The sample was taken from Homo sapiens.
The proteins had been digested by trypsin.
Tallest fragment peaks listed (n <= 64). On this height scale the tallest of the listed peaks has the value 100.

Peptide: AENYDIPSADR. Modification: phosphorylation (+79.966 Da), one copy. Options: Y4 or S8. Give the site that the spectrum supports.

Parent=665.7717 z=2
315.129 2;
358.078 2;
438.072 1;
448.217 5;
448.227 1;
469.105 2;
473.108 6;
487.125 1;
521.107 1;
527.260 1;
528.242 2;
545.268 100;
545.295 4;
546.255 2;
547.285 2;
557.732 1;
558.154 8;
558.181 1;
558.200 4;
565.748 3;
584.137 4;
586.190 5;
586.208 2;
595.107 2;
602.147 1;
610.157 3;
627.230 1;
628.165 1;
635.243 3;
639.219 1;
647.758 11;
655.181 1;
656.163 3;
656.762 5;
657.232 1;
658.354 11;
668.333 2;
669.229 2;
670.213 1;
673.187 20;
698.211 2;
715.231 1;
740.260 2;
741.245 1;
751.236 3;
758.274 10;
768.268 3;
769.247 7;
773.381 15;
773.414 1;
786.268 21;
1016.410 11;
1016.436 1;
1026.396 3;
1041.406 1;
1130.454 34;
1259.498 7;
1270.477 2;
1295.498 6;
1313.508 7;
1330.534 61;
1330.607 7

On the basis of y5 at 545.268, b5 at 673.187 and b6 at 786.268, the site that fits is Y4, not S8. It sits on Y4: AENY(+79.97)DIPSADR.

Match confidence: 99%
Ions assigned: 315.129 -> b3, 358.078 -> int. NY(+79.97), 448.217 -> y4, 473.108 -> int. NY(+79.97)D, 487.125 -> int. ENY(+79.97), 527.260 -> y5-H2O, 528.242 -> y5-NH3, 545.268 -> y5, 558.154 -> b4, 586.190 -> int. NY(+79.97)DI, 602.147 -> int. ENY(+79.97)D, 655.181 -> b5-H2O, 656.163 -> b5-NH3, 656.762 -> parent-H2O^2+, 658.354 -> y6, 673.187 -> b5, 758.274 -> a6, 768.268 -> b6-H2O, 769.247 -> b6-NH3, 773.381 -> y7, 786.268 -> b6, 1016.410 -> y8, 1041.406 -> b9, 1130.454 -> y9, 1259.498 -> y10, 1330.534 -> parent